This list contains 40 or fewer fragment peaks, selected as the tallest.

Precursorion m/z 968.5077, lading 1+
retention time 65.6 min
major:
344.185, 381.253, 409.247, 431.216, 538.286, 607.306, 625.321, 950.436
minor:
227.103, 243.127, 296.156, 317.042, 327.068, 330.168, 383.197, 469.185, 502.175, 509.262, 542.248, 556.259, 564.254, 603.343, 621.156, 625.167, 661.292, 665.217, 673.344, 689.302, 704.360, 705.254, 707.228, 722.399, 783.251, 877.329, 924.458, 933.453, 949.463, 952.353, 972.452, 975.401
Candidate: [Gln->pyro-Glu]-QLALESPEV
Probability correct: 99%
Theoretical neutral mass: 967.4862 Da; Error: +14.7 ppm; Share of listed intensity explained: 66%; Cleavages seen: 4 of 8; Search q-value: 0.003; From protein: Vacuolar protein sorting-associated protein 37C (VPS37C, A5D8V6); Location: 24-32; Organism: Homo sapiens; Precursor neutral mass: 967.500 Da
Annotated peaks:
PE internal: 227.103
b3: 296.156
LES internal: 330.168
y3: 344.185
a4: 381.253
b4: 409.247
y4: 431.216
b5: 538.286
y5-H2O: 542.248
b6-H2O: 607.306
b6: 625.321
y6: 673.344
b7-H2O: 704.360

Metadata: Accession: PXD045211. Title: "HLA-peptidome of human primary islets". Source species: Homo sapiens. The study asks how interferon-alpha changes the HLA class I peptide repertoire presented by pancreatic beta cells, relevant to type 1 diabetes. This dataset holds the validation arm: HLA-I-bound peptides eluted from untreated primary human islet preparations from two non-diabetic donors, each injected twice. Sample details: material: pancreatic islets; clinical group: non-diabetic donor; treatment: none (untreated); extract: HLA class I-bound peptides (W6/32 immunoprecipitation). Was there a digestion step? No, the peptides were measured without protease treatment. Measurements were performed with timsTOF SCP as the instrument.